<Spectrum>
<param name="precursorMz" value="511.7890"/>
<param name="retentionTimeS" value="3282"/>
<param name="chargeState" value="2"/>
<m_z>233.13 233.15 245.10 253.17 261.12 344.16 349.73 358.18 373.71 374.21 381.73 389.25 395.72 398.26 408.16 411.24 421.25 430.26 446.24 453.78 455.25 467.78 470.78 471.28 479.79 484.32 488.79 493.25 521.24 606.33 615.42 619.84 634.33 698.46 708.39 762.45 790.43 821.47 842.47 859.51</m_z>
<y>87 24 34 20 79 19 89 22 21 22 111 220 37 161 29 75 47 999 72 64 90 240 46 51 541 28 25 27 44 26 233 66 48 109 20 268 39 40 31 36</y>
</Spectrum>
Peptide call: YPM(ox)LIRTI
Assignment confidence: 99%
Modifications: oxidation on M3
Elemental formula: C47H79N11O12S
Mass error: +0.4 ppm
Share of listed intensity explained: 82%
Bonds covered: 7 of 7
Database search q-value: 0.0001
Protein's organism: Homo sapiens
Peak assignments: 430.26 = y7++ | 479.79 = parent-CH4SO++ | 762.45 = y6+ | 615.42 = y5+ | 389.25 = y3+ | 398.26 = y7-CH4SO++ | 381.73 = y6++ | 698.46 = y6-CH4SO+ | 349.73 = y6-CH4SO++ | 233.13 = a2+ | 261.12 = b2+ | 446.24 = b7++ | 634.33 = b5+ | 421.25 = y7-H2O++ | 521.24 = b4+ | 790.43 = b6+ | 395.72 = b6++ | 859.51 = y7+ | 245.10 = int(PM(ox)) | 842.47 = y7-NH3+ | 408.16 = b3+ | 484.32 = y4-H2O+ | 493.25 = a4+ | 606.33 = a5+ | 233.15 = y2+ | 374.21 = int(M(ox)LI) | 358.18 = int(PM(ox)L) | 344.16 = b3-CH4SO+

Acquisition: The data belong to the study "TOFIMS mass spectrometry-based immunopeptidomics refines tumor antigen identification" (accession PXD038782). Sampled organism(s): Homo sapiens. Sample details: extract: HLA ligand immunoaffinity purification; method: Orbitrap Fusion Lumos DDA. No enzymatic digestion preceded the measurement of these peptides. Which fragmentation method? CID.